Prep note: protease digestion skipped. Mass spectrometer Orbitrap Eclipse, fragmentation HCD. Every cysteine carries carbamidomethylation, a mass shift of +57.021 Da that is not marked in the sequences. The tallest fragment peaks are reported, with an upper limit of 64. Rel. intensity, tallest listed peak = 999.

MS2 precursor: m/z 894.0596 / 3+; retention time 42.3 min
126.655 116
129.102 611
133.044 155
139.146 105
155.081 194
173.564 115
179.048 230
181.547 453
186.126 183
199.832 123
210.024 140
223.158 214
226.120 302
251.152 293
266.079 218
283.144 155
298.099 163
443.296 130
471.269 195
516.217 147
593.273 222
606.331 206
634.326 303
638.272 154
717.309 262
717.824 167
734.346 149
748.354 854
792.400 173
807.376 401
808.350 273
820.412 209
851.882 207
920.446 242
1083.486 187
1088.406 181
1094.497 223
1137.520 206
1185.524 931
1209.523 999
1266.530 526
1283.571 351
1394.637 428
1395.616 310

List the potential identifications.
INSRYWCNDGKTPGAVNACHLSC (confidence 99%)

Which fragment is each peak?
1209.52 → b9
1185.52 → y11
748.35 → b12++
1266.53 → b10
1394.64 → b11
634.33 → b5
226.12 → internal PGA
251.15 → internal HL
179.05 → y1
1094.50 → b8
266.08 → y2
223.16 → internal HL-CO
820.41 → b6
851.88 → b15-H2O++
471.27 → b4
155.08 → internal PG
186.13 → internal GK
298.10 → internal CH
133.04 → Imm-C(cam)
516.22 → y4

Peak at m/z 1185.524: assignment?
At m/z 1185.524 the ion is y11, which denotes the last 11 residues (PGAVNACHLSC), charge 1+.

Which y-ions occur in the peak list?
y1, y2, y4 and y11.